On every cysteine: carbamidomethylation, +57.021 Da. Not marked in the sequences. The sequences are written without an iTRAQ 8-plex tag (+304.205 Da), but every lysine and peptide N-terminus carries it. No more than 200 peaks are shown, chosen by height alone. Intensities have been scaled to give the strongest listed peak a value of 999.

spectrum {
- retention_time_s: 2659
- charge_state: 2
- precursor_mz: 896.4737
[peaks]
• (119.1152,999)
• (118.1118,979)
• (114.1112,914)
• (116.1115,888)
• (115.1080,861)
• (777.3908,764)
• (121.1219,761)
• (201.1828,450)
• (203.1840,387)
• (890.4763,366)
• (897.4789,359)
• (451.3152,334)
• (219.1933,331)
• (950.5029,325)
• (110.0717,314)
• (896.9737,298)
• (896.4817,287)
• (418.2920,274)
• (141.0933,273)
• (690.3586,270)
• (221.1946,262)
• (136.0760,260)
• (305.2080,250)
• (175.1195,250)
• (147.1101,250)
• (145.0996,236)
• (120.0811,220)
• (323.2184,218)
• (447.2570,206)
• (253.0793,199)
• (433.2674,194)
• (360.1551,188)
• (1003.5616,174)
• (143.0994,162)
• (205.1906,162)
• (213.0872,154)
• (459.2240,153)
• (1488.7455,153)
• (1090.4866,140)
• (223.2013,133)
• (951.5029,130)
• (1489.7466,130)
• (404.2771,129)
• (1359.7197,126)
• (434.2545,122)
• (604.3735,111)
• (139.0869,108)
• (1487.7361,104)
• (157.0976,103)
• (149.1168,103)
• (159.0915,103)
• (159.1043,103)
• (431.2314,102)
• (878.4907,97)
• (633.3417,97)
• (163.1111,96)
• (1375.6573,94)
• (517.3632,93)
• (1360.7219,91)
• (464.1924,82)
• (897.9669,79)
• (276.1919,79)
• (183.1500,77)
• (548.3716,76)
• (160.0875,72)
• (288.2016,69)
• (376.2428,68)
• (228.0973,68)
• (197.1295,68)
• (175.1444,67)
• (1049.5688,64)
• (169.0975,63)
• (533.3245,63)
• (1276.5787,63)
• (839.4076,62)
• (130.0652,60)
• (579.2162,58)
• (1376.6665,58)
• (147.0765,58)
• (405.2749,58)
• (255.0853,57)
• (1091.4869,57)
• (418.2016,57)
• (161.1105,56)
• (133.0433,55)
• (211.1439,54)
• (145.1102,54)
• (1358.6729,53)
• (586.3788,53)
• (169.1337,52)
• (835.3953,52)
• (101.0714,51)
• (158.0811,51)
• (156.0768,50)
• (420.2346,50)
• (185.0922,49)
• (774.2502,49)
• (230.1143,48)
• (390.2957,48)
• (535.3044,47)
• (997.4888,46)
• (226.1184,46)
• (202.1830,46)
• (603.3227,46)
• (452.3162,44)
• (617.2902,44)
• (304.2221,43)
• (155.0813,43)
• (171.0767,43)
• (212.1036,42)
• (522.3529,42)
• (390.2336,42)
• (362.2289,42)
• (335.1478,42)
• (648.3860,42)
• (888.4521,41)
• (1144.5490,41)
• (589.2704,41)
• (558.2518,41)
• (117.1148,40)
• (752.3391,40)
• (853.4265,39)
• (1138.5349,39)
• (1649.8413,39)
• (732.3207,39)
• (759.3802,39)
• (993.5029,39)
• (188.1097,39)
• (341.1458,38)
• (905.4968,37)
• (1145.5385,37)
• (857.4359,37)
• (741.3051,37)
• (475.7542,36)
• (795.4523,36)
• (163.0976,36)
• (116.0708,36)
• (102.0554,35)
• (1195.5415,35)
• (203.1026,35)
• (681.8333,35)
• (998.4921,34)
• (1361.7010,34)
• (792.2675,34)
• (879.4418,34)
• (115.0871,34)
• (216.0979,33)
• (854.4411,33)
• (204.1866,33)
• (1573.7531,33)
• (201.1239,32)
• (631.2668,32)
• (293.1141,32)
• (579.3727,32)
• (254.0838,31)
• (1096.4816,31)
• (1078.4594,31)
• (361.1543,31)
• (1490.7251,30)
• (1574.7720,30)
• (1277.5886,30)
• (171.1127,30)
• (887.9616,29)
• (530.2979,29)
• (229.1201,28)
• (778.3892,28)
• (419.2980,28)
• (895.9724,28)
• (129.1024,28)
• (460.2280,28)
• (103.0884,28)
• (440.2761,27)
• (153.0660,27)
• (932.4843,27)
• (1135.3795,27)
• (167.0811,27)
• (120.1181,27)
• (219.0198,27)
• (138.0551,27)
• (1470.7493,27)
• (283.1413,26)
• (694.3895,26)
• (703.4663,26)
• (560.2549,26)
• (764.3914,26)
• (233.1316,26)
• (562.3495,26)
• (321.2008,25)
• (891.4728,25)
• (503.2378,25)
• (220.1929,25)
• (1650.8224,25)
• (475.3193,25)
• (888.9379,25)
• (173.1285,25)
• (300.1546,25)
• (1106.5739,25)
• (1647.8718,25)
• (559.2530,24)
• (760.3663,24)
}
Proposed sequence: ETLFHQEWEIR, 90%
PTMs: only the fixed ones; Elemental formula: C75[13C]7H122N21[15N]O23; Calculated mass: 1790.9258 Da; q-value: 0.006; Species: Penaeus vannamei; Observed mass: 1790.933 Da; Residues whose order the peaks leave open: H5-E7, W8-E9
Peak identities: 101.07 -> imm Q | 102.06 -> imm E | 110.07 -> imm H | 114.11 -> reporter | 115.11 -> reporter | 116.11 -> reporter | 117.11 -> reporter | 118.11 -> reporter | 119.12 -> reporter | 120.12 -> reporter | 121.12 -> reporter | 159.09 -> imm W | 175.12 -> y(1) | 288.20 -> y(2) | 434.25 -> b(1) | 535.30 -> b(2) | 603.32 -> y(4) | 648.39 -> b(3) | 795.45 -> b(4) | 887.96 -> p-NH3 2+ | 997.49 -> y(7) | 998.49 -> y(7) M+1 | 1144.55 -> y(8) | 1358.67 -> y(10) | 1487.74 -> b(9)-NH3 | 1488.75 -> b(9)-NH3 M+1 | 1489.75 -> b(9)-NH3 M+2

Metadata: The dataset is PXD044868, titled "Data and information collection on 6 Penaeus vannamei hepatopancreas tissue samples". Species sampled: Penaeus vannamei. Sample conditions: material: hepatopancreas; treatment: white spot syndrome virus infection; time: 12 h post infection. Cleavage enzyme: trypsin. Acquisition instrument: Q Exactive HF.